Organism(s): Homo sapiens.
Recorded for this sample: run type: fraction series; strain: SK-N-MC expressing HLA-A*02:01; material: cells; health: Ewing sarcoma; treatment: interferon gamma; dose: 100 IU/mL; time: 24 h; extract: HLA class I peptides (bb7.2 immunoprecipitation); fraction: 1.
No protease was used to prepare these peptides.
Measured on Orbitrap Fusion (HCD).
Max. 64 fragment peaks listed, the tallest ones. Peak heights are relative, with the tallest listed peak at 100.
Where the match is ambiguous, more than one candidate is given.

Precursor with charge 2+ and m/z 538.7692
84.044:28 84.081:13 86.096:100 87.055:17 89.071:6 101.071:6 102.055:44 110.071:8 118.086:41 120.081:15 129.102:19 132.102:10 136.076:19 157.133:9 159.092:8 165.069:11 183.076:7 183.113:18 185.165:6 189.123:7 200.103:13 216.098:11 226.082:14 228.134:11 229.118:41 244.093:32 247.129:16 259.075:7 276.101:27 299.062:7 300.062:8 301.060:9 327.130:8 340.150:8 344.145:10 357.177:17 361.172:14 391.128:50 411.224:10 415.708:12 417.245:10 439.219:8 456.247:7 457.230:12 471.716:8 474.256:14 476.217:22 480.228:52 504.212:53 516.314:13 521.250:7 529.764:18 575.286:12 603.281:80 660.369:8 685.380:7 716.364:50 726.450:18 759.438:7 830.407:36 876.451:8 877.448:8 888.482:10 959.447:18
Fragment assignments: 118.086 [y1] | 247.129 [y2] | 361.172 [y3] | 474.256 [y4] | 276.101 [b2] | 391.128 [b3] | 504.212 [b4] | 603.281 [b5] | 716.364 [b6] | 830.407 [b7] | 959.447 [b8] | 229.118 [y2-H2O] | 344.145 [y3-NH3] | 456.247 [y4-H2O] | 457.230 [y4-NH3] | 259.075 [b2-NH3] | 327.130 [b3-CH4SO] | 476.217 [a4] | 575.286 [a5] | 529.764 [p-H2O(2+)] | 216.098 [internal QD-CO] | 228.134 [internal LN] | 244.093 [internal QD] | 357.177 [internal QDI] | 84.044 [Imm-E-H2O] | 86.096 [Imm-L/I] | 87.055 [Imm-N] | 101.071 [Imm-Q] | 102.055 [Imm-E]
Best hit: M(+15.99)QDIVLNEV
How sure: 99%
Calculated mass: 1075.5220 Da; Share of listed intensity explained: 67%; Cleavages seen: 7 of 8; Source protein: DNA polymerase beta (POLB, P06746); Observed mass: 1075.524 Da; Residues the ladder does not order: M1-Q2